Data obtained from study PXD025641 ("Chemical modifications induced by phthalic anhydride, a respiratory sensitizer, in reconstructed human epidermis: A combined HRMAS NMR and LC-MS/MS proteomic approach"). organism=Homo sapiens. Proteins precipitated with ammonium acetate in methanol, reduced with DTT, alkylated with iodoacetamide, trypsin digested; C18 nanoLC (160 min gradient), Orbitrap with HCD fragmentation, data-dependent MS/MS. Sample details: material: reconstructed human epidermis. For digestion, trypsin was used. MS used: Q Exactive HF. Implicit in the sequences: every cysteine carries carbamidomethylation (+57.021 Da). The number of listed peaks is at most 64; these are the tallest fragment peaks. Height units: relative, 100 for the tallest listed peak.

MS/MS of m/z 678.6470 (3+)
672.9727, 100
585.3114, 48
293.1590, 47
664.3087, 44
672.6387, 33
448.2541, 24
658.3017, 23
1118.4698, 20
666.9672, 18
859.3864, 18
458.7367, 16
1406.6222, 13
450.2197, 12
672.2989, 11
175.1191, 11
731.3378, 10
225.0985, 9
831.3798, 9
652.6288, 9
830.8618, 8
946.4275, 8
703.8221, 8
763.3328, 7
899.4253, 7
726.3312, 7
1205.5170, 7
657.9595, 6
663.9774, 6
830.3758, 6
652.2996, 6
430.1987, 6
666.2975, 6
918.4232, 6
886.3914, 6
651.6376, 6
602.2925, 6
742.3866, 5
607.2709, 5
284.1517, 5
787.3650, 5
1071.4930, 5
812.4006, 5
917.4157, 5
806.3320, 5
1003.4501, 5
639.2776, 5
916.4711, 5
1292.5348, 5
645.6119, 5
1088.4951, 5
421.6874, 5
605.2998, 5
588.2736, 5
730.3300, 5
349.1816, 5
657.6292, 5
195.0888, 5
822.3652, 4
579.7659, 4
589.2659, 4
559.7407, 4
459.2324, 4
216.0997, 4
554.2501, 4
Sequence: TTRNEEQSGDSSR(cit)HSVSR (good)
Formula: C77H128N30O35
Explained intensity: 63%
Bonds covered: 11 of 17
Protein match: Filaggrin (FLG, P20930)
Location: 3164-3181
Taxon: Homo sapiens
Measured neutral mass: 2032.919 Da
Residues the ladder does not order: T1-E5, S15-S17
Interpreted peaks: p-NH3+++ at 672.9727 | y5 at 585.3114 | y5++ at 293.1590 | p-H2O+++ at 672.6387 | y4 at 448.2541 | b10 at 1118.4698 | b7 at 859.3864 | y8++ at 458.7367 | y8-NH3++ at 450.2197 | y1 at 175.1191 | b6 at 731.3378 | int. HS at 225.0985 | b8 at 946.4275 | y8-NH3 at 899.4253 | b11 at 1205.5170 | y12++ at 652.2996 | b7++ at 430.1987 | a8 at 918.4232 | b5 at 602.2925 | y6 at 742.3866 | y5-H2O++ at 284.1517 | y10-NH3 at 1071.4930 | y7-NH3 at 812.4006 | b9 at 1003.4501 | y8 at 916.4711 | b12 at 1292.5348 | y10 at 1088.4951 | b7-NH3++ at 421.6874 | y11++ at 588.2736 | y11-NH3++ at 579.7659 | b10++ at 559.7407 | int. QS at 216.0997